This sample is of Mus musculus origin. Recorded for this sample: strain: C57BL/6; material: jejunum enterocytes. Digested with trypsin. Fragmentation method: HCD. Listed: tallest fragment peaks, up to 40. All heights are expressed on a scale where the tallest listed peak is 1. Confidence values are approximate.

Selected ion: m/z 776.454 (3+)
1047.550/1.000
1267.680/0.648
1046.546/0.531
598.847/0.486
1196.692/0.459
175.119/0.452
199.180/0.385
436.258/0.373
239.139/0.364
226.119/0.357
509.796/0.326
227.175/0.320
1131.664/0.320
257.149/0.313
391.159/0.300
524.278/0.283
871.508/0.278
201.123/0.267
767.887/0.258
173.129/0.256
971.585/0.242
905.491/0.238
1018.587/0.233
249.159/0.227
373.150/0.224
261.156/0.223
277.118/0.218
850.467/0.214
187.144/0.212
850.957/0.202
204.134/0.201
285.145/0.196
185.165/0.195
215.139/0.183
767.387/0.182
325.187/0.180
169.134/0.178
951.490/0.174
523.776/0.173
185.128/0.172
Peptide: ILVTHGIHFLPQVDEIVVLGK
Confidence in the match: probable, 90%
Formula: C110H179N27O28; Monoisotopic mass: 2326.3413 Da; Matched intensity: 33%
Fragment assignments:
1047.550/1.000 none
1267.680/0.648 none
1046.546/0.531 none
598.847/0.486 y11++
1196.692/0.459 y11+
175.119/0.452 none
199.180/0.385 a2+
436.258/0.373 b8++
239.139/0.364 none
226.119/0.357 none
509.796/0.326 b9++
227.175/0.320 b2+
1131.664/0.320 b10+
257.149/0.313 none
391.159/0.300 none
524.278/0.283 none
871.508/0.278 b8+
201.123/0.267 none
767.887/0.258 none
173.129/0.256 none
971.585/0.242 y9+
905.491/0.238 none
1018.587/0.233 b9+
249.159/0.227 none
373.150/0.224 none
261.156/0.223 none
277.118/0.218 none
850.467/0.214 b15++
187.144/0.212 none
850.957/0.202 none
204.134/0.201 y2+
285.145/0.196 none
185.165/0.195 none
215.139/0.183 none
767.387/0.182 none
325.187/0.180 internal-PQV
169.134/0.178 none
951.490/0.174 none
523.776/0.173 none
185.128/0.172 none